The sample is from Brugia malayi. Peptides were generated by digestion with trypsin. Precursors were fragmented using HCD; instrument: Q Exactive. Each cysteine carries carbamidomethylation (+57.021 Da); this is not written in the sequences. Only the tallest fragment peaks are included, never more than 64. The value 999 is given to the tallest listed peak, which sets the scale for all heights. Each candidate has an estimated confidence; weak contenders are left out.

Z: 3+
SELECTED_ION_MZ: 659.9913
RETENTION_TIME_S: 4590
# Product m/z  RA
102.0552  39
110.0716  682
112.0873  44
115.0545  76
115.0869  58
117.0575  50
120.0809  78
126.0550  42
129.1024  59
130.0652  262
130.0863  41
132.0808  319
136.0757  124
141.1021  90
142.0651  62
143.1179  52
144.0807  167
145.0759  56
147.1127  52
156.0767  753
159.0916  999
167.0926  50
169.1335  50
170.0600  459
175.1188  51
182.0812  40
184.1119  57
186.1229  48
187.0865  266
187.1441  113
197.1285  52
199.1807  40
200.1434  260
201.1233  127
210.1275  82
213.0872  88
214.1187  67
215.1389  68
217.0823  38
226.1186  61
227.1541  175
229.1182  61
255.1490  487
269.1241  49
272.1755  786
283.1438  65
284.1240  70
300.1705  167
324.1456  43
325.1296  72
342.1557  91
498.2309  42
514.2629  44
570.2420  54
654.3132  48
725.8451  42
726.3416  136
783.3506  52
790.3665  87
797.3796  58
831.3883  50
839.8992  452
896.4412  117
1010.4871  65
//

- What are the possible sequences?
  WIVEERPDAVNVNNWH [0.99]

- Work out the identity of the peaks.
  102.0552 E immonium | 110.0716 H immonium | 112.0873 R-NH3 immonium | 156.0767 y(1) | 159.0916 W immonium | 186.1229 int VN-CO | 201.1233 int VE-CO | 213.0872 int PD | 214.1187 int VN | 229.1182 int VE | 272.1755 a(2) | 284.1240 int PDA | 300.1705 b(2) | 324.1456 y(2)-H2O | 342.1557 y(2) | 498.2309 int ERPD | 514.2629 int VEER | 570.2420 y(4) | 654.3132 prec-NH3^3+ | 725.8451 y(12)^2+ | 783.3506 y(6) | 790.3665 y(13)^2+ | 831.3883 y(14)-NH3^2+ | 839.8992 y(14)^2+ | 896.4412 y(15)^2+